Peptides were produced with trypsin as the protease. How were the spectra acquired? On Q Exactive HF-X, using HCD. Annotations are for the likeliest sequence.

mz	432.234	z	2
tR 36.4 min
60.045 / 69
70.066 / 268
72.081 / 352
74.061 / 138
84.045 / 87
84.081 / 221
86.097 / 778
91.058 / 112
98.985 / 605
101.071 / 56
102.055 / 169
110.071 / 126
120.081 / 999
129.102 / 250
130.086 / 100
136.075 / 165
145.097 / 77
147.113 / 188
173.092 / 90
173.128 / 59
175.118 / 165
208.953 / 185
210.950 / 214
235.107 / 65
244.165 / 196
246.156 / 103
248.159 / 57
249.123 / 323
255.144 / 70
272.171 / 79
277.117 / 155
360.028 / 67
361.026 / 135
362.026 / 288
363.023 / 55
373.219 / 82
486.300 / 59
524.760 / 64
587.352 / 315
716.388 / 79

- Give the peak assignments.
  - y1 +R, 175.118
- y2 +P, 272.171
- y3 +T, 373.219
- y4 +L, 486.300
- y5 +T, 587.352
- y6 +E, 716.388
- b2 +FE, 277.117
- y2-NH3, 255.144
- a2, 249.123
- P immonium, 70.066
- T immonium, 74.061
- E-H2O immonium, 84.045
- L/I immonium, 86.097
- E immonium, 102.055
- F immonium, 120.081

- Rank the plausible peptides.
  FETLTPR
Estimated confidence: 0.99

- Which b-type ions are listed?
  b2.

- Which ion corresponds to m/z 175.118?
  The peak at m/z 175.118 is y1: the last residue (R), charge 1+.

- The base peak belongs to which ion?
  The ion at m/z 120.081 is F immonium, corresponding to the immonium ion of phenylalanine.